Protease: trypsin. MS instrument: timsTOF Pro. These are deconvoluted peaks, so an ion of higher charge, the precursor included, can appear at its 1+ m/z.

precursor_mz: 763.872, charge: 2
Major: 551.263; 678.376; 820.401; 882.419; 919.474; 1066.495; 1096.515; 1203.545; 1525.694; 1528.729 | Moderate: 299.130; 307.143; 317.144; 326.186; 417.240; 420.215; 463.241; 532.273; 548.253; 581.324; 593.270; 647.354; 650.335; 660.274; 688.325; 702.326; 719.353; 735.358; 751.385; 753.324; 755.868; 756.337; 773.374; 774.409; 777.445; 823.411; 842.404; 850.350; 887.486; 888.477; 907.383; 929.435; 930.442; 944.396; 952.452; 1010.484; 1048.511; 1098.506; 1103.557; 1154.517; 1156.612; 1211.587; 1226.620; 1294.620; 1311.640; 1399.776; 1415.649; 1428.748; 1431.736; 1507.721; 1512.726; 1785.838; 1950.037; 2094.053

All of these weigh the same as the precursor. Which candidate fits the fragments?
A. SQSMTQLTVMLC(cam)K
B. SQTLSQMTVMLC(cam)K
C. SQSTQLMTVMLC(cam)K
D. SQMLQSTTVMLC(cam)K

Answer: B, SQTLSQMTVMLC(cam)K. b and y ion matches: 5 for A, 8 for B, 6 for C and 5 for D.

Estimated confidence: 99%
Peak labels: 299.130 b3-H2O, 307.143 y2, 317.144 b3, 551.263 y4, 650.335 y5, 751.385 y6, 882.419 y7, 1010.484 y8, 1294.620 y11-NH3, 1311.640 y11